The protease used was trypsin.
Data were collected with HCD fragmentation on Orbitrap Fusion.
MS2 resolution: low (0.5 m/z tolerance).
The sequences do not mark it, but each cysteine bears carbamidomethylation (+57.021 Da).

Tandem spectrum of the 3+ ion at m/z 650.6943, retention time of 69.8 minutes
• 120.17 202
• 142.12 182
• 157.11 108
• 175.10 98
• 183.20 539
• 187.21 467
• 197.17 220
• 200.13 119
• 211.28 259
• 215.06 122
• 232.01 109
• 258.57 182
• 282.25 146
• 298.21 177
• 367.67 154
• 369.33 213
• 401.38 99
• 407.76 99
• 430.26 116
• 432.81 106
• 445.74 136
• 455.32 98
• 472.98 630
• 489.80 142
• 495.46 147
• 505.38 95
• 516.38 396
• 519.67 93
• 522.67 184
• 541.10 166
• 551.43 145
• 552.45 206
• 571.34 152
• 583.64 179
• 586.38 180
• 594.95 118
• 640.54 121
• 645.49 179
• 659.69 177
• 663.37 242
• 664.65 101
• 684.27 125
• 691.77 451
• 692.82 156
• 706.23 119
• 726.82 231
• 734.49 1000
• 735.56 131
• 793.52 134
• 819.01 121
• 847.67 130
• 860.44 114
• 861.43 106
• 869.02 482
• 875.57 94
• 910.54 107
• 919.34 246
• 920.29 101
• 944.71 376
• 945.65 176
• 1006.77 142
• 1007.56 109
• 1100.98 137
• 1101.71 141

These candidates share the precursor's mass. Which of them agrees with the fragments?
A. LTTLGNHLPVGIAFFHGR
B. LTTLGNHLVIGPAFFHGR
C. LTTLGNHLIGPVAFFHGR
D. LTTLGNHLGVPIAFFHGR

Choose D, LTTLGNHLGVPIAFFHGR.

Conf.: 99%
Fragment assignments:
175.10  y1
369.33  y3
516.38  y4
663.37  y5
734.49  y6
847.67  y7
944.71  y8
472.98  y8²⁺
522.67  y9²⁺
919.34  y17²⁺
1006.77  b10
552.45  b11²⁺
187.21  a2
401.38  a4
120.17  Imm-F
735.56  y6 isotope
945.65  y8 isotope